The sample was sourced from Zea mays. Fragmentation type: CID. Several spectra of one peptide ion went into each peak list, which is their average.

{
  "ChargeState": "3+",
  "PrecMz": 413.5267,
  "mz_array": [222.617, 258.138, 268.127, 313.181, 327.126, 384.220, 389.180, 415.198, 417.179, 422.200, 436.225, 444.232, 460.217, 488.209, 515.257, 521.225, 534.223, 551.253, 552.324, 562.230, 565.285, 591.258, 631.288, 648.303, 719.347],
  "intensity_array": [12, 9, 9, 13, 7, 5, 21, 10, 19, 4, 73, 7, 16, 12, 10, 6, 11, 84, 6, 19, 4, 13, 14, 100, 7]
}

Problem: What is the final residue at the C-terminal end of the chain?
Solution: R = arginine.

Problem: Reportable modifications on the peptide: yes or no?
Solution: No, none to report.

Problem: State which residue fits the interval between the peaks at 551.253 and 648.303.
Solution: The spacing of 97.050 matches proline (P), whose residue mass is 97.053.

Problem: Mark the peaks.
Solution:
436.225 → y3+
551.253 → y4+
648.303 → y5+
719.347 → y6+
389.180 → b3+
591.258 → b5+
534.223 → y4-NH3+
417.179 → y7-NH3++
258.138 → int KE
327.126 → int PDN
460.217 → int KEMA

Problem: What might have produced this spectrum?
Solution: MKEMAPDNFR - 0.99

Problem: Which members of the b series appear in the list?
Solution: b3 and b5.

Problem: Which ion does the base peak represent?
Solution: Ion y5+ is the peak at m/z 648.303: the last 5 residues (PDNFR), charge 1+.

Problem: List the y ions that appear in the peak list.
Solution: y3, y4, y5 and y6.